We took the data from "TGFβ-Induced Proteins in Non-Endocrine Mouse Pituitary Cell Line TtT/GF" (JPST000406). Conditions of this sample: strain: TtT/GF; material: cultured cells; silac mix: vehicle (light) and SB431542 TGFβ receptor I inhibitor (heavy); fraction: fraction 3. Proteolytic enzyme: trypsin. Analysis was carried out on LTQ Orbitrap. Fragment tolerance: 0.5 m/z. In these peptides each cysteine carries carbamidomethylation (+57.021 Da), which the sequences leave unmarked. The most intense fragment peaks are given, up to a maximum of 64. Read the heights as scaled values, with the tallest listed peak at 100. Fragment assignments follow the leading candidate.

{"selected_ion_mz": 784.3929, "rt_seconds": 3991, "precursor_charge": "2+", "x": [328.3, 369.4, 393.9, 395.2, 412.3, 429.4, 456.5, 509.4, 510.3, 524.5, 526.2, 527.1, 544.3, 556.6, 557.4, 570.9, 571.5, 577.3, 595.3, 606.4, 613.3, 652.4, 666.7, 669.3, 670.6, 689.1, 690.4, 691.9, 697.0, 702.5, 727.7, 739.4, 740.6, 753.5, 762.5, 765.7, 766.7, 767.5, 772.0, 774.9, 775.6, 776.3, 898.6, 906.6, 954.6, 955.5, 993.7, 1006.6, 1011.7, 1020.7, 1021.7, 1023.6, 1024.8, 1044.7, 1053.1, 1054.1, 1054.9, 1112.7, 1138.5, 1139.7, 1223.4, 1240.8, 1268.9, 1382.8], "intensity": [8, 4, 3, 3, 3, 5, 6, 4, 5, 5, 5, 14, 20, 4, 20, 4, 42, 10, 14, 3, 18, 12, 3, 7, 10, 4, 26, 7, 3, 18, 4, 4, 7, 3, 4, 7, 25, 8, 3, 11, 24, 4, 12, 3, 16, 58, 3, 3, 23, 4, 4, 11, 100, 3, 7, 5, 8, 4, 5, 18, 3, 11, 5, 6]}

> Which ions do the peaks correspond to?
y2 +FR(+6.02) at 328.3 | y3 +Q at 456.5 | y4 +T at 557.4 | y5 +L at 670.6 | y9 at 1024.8 | y10 +D at 1139.7 | y11 +E at 1268.9 | y12 +N at 1382.8 | b4 at 429.4 | b5 +D at 544.3 | b9 at 898.6 | b10 +L at 1011.7 | b11 +T at 1112.7 | b12 +Q at 1240.8 | y6-H2O at 765.7 | y6-NH3 at 766.7 | y9-H2O at 1006.6 | b4-NH3 at 412.3 | b5-H2O at 526.2 | b10-H2O at 993.7 | a6 at 613.3 | precursor-H2O++ at 775.6

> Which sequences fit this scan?
GQNEDPGSLLTQFR(+6.02)
Certainty: 99%

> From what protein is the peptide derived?
Amino acid transporter heavy chain SLC3A2 (Slc3a2, P10852), residues 404 to 417.

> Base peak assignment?
At m/z 1024.8 the ion is y9, which denotes the last 9 residues (PGSLLTQFR), charge 1+.